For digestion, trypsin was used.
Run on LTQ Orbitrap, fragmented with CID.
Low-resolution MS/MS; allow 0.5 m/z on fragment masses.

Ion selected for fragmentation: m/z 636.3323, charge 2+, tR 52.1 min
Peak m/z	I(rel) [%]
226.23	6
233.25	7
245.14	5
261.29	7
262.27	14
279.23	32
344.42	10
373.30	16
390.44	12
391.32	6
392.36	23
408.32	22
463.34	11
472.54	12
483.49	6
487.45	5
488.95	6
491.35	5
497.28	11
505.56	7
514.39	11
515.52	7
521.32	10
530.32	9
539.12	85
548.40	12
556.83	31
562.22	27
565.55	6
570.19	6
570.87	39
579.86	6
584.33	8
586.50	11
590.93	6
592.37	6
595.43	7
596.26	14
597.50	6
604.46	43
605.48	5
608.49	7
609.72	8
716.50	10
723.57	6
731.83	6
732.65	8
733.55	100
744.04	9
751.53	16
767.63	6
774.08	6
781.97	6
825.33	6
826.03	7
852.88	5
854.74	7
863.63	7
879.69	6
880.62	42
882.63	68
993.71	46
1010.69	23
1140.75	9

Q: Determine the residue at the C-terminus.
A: L/I, that is, leucine or isoleucine.

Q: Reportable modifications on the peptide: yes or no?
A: Yes, the peptide has oxidation on M9.

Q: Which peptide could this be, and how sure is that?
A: FNKPFVFLM[Oxidation]I
Estimated probability: 99%

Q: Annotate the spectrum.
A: 245.14 is b(2)-NH3, 261.29 is y(2)-H2O, 262.27 is b(2), 279.23 is y(2), 373.30 is b(3)-NH3, 390.44 is b(3), 392.36 is y(3), 487.45 is b(4), 521.32 is y(4)-H2O, 570.87 is b(9)++, 716.50 is b(6)-NH3, 733.55 is b(6), 767.63 is y(6)-H2O, 863.63 is b(7)-NH3, 880.62 is b(7), 882.63 is y(7), 993.71 is b(8), 1010.69 is y(8), 1140.75 is b(9)

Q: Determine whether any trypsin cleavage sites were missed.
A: None present.

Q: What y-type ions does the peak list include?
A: y2, y3, y7 and y8.

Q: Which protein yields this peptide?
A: Alpha-1-antitrypsin (SERPINA1, P01009), residues 390 to 399.